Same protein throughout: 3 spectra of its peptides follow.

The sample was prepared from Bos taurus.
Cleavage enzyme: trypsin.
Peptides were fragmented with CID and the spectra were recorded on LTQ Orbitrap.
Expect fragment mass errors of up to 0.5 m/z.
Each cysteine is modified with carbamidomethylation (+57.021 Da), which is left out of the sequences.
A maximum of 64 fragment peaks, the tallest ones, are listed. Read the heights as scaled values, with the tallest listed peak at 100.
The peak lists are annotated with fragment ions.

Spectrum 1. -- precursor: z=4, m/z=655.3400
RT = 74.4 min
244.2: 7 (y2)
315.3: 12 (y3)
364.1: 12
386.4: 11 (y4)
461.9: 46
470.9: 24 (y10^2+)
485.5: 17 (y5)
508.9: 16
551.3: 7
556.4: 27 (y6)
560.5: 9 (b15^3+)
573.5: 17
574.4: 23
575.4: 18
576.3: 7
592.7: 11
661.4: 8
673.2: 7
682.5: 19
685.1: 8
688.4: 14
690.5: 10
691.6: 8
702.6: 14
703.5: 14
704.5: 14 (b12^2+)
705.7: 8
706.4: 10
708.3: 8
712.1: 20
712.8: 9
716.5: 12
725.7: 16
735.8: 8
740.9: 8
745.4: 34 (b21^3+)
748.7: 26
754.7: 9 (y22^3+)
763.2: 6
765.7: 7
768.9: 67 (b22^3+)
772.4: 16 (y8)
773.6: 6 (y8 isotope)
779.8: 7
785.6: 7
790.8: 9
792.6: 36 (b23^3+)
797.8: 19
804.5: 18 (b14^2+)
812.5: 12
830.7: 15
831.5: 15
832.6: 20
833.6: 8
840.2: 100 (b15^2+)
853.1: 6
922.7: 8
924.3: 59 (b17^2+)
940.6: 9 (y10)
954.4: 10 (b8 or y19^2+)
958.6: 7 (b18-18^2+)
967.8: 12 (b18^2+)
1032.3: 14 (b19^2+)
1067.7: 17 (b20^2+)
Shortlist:
* VEEPQKDQPDKIAEAPASEAVAAPK 99%

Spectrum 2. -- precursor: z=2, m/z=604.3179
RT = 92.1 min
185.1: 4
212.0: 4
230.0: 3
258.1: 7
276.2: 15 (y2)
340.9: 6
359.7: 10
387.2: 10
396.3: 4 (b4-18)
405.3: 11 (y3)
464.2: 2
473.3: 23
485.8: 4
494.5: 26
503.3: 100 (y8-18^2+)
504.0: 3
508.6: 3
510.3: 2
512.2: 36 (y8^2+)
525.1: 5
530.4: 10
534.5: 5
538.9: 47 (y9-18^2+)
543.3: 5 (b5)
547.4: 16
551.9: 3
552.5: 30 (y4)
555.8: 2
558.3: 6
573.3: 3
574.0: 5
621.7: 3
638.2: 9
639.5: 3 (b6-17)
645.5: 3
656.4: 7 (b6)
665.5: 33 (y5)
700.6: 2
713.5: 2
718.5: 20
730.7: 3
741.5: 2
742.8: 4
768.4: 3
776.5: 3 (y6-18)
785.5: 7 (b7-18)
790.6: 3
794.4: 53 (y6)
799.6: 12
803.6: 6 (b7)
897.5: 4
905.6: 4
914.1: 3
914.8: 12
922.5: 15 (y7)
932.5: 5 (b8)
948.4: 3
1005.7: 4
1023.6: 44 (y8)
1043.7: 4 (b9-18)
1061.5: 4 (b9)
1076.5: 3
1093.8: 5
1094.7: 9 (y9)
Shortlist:
* IATQELFEEK 99%

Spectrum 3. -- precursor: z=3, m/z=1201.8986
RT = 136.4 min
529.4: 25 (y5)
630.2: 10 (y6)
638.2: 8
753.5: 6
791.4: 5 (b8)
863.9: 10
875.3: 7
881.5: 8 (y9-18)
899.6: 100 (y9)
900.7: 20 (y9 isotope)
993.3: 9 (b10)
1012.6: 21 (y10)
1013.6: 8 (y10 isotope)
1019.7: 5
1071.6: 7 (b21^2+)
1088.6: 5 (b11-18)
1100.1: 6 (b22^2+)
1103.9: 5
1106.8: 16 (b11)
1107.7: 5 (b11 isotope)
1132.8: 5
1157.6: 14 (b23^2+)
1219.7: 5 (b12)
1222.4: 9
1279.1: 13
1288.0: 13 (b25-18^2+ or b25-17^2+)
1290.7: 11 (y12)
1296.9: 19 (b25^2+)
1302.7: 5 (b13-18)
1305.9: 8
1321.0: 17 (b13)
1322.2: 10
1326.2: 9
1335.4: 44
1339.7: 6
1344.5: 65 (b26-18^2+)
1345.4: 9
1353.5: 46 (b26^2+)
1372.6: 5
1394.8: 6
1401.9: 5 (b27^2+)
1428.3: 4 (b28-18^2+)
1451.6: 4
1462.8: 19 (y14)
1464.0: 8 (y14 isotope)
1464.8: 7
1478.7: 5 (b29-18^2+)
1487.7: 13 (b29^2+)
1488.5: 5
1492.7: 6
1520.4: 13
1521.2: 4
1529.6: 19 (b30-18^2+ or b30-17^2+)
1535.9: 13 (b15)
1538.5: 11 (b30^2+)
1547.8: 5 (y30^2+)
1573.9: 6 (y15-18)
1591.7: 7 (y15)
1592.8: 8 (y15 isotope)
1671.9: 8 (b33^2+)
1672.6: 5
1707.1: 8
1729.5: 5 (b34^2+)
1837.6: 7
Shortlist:
* GHDLSPLASDILTNTSGSMDEGDDYLPATTPAVDK 99%

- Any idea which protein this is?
  Microtubule-associated protein (MAP2, F1MEW3).